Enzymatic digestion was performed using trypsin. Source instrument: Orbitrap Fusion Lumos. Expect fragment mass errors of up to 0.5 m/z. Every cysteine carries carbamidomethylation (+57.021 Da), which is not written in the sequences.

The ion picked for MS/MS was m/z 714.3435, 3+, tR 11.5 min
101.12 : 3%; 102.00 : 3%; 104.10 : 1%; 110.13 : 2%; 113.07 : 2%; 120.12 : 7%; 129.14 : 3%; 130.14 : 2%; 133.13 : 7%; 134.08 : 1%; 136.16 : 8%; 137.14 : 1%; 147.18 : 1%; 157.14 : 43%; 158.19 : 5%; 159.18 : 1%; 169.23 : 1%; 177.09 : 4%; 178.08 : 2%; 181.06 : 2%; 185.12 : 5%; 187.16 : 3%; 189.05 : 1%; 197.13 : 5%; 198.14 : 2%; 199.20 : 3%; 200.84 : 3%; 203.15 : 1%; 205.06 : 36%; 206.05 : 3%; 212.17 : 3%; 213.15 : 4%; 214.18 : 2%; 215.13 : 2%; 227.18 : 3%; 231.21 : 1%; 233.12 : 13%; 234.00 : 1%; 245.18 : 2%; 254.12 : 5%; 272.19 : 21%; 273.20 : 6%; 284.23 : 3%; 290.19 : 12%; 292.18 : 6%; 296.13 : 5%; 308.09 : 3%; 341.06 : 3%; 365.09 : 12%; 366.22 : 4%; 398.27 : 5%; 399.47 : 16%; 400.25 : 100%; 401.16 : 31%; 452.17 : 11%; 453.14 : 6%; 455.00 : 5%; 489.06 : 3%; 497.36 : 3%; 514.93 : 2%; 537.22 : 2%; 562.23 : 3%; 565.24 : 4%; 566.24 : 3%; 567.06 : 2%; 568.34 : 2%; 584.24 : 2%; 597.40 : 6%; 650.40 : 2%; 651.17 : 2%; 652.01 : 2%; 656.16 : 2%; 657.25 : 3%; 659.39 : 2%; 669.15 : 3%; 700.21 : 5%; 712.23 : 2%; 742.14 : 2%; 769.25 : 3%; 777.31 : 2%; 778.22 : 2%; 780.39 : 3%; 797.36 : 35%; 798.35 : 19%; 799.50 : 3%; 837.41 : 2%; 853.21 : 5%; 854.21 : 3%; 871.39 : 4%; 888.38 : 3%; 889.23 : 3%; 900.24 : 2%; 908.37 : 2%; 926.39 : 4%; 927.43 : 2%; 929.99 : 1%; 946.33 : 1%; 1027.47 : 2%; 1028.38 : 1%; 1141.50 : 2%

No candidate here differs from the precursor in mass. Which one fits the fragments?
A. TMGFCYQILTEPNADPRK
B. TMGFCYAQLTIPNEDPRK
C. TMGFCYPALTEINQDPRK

TMGFCYQILTEPNADPRK, labeled A.

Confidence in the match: almost certain
Explained peaks: F immonium at 120.12; y1-18 at 129.14; Y immonium at 136.16; a2 at 205.06; b2-18 at 215.13; b2 at 233.12; b3-18 at 272.19; b3 at 290.19; y7^2 at 399.47; y3 at 400.25; y3+i at 401.16; y4-18 at 497.36; y5-18 at 568.34; b5 at 597.40; y7 at 797.36; y7+i at 798.35; b7 at 888.38